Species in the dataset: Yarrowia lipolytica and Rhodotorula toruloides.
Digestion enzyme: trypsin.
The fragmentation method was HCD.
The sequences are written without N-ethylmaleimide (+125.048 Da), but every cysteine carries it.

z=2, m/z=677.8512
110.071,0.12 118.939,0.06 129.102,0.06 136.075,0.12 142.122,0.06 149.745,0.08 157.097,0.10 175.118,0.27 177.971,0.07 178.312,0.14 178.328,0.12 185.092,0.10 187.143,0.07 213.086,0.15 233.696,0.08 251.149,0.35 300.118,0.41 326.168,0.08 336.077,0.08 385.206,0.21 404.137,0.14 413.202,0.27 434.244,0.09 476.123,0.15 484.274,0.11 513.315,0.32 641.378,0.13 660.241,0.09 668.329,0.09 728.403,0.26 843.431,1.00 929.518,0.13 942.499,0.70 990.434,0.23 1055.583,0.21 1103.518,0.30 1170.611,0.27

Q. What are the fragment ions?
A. 175.118 y1, 513.315 y5, 641.378 y6, 728.403 y7, 843.431 y8, 942.499 y9, 1055.583 y10, 1170.611 y11, 185.092 b2, 300.118 b3, 413.202 b4, 157.097 a2, 385.206 a4, 213.086 PD internal, 326.168 PDL internal

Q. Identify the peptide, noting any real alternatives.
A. {"SPDLVDSQPAAVR": 0.99}

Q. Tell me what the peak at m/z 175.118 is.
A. The signal at m/z 175.118 corresponds to y1, namely the last residue (R), charge 1+.

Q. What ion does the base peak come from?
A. What appears at m/z 843.431 is y8, namely the last 8 residues (DSQPAAVR), charge 1+.

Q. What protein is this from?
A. BY PROTMAP: gi|472584887|gb|EMS22462.1| PH domain containing protein [Rhodosporidium toruloides NP11] gi|647400978|emb|CDR46885.1| RHTO0S13e02916g1_1 [Rhodosporidium toruloides] (FGENESH: predicted gene_18.13, A0A0K3CVZ1, Rhodotorula toruloides), residues 211 to 223; number of other genes with the same peptide: 1.

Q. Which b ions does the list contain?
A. b2, b3 and b4.